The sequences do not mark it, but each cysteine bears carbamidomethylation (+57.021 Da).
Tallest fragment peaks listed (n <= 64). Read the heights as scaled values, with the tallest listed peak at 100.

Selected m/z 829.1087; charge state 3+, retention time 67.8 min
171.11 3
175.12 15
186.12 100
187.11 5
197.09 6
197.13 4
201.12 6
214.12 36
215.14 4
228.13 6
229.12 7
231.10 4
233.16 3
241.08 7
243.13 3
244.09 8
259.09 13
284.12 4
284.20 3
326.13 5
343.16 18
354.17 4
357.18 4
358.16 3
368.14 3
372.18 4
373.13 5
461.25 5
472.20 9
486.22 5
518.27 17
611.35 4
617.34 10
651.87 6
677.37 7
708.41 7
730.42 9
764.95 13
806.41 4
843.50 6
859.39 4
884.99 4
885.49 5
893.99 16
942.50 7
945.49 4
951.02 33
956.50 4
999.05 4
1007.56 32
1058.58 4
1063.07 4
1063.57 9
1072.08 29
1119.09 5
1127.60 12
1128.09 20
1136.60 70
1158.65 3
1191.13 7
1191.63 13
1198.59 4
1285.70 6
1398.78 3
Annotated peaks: 175.12 = y(1), 677.37 = y(5), 806.41 = y(6), 651.87 = y(10)++, 708.41 = y(11)++, 764.95 = y(12)++, 893.99 = y(14)++, 951.02 = y(15)++, 1007.56 = y(16)++, 1072.08 = y(17)++, 1136.60 = y(18)++, 214.12 = b(2), 343.16 = b(3), 472.20 = b(4), 945.49 = y(7)-NH3, 1058.58 = y(8)-NH3, 1285.70 = y(10)-NH3, 1398.78 = y(11)-NH3, 884.99 = y(14)-H2O++, 942.50 = y(15)-NH3++, 999.05 = y(16)-NH3++, 1063.07 = y(17)-H2O++, 1063.57 = y(17)-NH3++, 1127.60 = y(18)-H2O++, 1128.09 = y(18)-NH3++, 197.09 = b(2)-NH3, 326.13 = b(3)-NH3, 186.12 = a(2), 201.12 = internal-VE-CO, 215.14 = internal-EL-CO, 228.13 = internal-LN, 229.12 = internal-VE, 231.10 = internal-EE-CO, 241.08 = internal-EE-H2O, 243.13 = internal-EL, 244.09 = internal-NE, 259.09 = internal-EE, 354.17 = internal-EEL-H2O, 357.18 = internal-ELN, 358.16 = internal-VEE, 372.18 = internal-EEL, 373.13 = internal-NEE, 486.22 = internal-EELN, 885.49 = y(14)-H2O++ iso1
Rank 1: NVEELNEELLNLLREQFNLR
Estimated confidence: very strong
Calculated mass: 2484.2973 Da
Protein: Large ribosomal subunit protein uL29 (rpmC, B6EPT3)
Protein positions: 10-29
Observed mass: 2484.304 Da

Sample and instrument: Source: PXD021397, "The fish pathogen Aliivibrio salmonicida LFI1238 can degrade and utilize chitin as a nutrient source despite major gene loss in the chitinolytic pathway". The sample comes from Aliivibrio salmonicida LFI1238. Protease used: trypsin. Note that the data were acquired on Q Exactive with HCD fragmentation.